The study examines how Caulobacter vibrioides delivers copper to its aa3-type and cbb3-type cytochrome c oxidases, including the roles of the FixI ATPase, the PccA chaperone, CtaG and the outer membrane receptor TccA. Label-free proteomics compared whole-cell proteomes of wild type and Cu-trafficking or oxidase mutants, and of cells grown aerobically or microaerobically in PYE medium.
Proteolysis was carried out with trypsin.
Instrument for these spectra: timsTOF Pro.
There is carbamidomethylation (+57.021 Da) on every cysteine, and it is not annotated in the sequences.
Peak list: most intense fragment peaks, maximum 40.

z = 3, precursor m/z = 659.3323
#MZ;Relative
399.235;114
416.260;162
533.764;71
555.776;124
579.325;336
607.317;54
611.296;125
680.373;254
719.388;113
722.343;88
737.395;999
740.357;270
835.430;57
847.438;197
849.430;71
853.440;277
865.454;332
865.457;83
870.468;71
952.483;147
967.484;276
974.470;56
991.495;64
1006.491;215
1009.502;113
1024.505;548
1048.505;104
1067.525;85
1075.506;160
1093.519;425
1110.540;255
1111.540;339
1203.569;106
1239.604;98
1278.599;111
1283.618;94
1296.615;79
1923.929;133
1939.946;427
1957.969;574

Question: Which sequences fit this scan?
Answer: ELRPEDLNGSQGTYQLR
ID confidence: 99%

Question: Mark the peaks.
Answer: 399.235 is b3, 416.260 is y3, 579.325 is y4, 607.317 is b5-H2O, 611.296 is b11-H2O^2, 680.373 is y5, 719.388 is y6-H2O, 722.343 is b6-H2O, 737.395 is y6, 740.357 is b6, 835.430 is b7-H2O, 847.438 is y7-H2O, 853.440 is b7, 865.454 is y7, 952.483 is y8, 967.484 is b8, 991.495 is y9-H2O, 1006.491 is b9-H2O, 1009.502 is y9, 1024.505 is b9, 1093.519 is b10-H2O, 1111.540 is b10, 1239.604 is b11, 1278.599 is b12-H2O, 1296.615 is b12

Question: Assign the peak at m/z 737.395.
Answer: Ion y6 is the peak at m/z 737.395: the last 6 residues (GTYQLR), charge 1+.

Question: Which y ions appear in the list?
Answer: y3, y4, y5, y6, y7, y8 and y9.

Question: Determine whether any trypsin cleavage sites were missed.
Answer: No, none.